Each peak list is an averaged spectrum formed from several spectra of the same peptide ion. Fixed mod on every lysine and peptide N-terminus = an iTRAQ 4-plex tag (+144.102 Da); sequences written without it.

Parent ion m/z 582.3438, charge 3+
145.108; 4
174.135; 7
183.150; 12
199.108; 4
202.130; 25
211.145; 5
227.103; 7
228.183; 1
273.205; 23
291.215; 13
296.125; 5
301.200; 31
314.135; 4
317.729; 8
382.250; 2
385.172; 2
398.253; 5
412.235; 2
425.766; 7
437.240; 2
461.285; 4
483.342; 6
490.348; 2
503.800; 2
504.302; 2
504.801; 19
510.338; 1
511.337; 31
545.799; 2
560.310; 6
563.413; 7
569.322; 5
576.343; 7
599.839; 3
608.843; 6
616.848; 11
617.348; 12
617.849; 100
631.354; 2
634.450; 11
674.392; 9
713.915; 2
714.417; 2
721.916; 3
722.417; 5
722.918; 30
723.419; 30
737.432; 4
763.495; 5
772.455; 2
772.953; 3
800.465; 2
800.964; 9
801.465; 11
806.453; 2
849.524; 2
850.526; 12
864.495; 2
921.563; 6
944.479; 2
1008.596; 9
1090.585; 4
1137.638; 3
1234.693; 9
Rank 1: GVPLPESASEAKK, secure
Elemental formula: C69[13C]9H133N18[15N]3O23
Theoretical neutral mass: 1744.0096 Da
Stretches of unproven order: none
Ions assigned: cleaved tag 145.108, a1+ 174.135, PL-CO internal 183.150, PE-CO internal 199.108, b1+ 202.130, PL internal 211.145, PE internal 227.103, a2+ 273.205, y1+ 291.215, PES-H2O internal 296.125, b2+ 301.200, PES internal 314.135, y3++ 317.729, y4++ 382.250, PESA internal 385.172, b3+ 398.253, y5++ 425.766, PLPE internal 437.240, y6++ 461.285, a4+ 483.342, y7++ 504.801, b4+ 511.337, SEAK internal 560.310, y2+ 563.413, y8++ 569.322, prec-H2O+++ 576.343, y9-H2O++ 608.843, y9++ 617.849, y3+ 634.450, y10++ 674.392, y11-H2O++ 713.915, y11-H2O++ isotope 714.417, y11++ 722.918, y11++ isotope 723.419, b6+ 737.432, y4+ 763.495, y12++ 772.455, y12++ isotope 772.953, b7-H2O+ 806.453, y5+ 850.526, y6+ 921.563, y7+ 1008.596, y8+ 1137.638, y9+ 1234.693

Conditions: Species of origin: Plasmodium falciparum. Fragmentation was done with HCD.